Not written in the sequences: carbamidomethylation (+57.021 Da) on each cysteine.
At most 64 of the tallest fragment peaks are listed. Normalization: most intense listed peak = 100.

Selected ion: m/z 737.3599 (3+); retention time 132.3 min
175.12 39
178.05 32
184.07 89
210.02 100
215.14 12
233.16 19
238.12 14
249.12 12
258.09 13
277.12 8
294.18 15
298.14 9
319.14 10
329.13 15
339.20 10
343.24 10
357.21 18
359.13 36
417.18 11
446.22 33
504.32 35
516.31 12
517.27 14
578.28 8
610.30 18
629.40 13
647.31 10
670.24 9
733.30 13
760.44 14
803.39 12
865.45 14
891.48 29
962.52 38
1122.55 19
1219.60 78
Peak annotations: 175.12 is y_1; 516.31 is y_4; 629.40 is y_5; 760.44 is y_6; 891.48 is y_7; 962.52 is y_8; 1122.55 is y_9; 1219.60 is y_10; 610.30 is y_10++; 277.12 is b_2; 249.12 is a_2; 329.13 is PCA internal
Possible peptides:
1. EFLGATDSAVPCAMMLELVR	0.90
Modified residues: only the fixed ones; Elemental formula: C95H156N24O30S3; Matched intensity: 35%; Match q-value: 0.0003; Source protein: Glutaminyl-peptide cyclotransferase (LOC106610795, A0A1S3SNE3); Location: 183-202; Species: Salmo salar; Precursor neutral mass: 2209.058 Da

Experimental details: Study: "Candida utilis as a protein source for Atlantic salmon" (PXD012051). organism=Salmo salar. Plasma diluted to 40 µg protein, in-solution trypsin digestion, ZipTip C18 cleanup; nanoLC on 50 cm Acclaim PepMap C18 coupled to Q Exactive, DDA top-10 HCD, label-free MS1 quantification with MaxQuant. Cleavage enzyme: trypsin. Instrument: Q Exactive.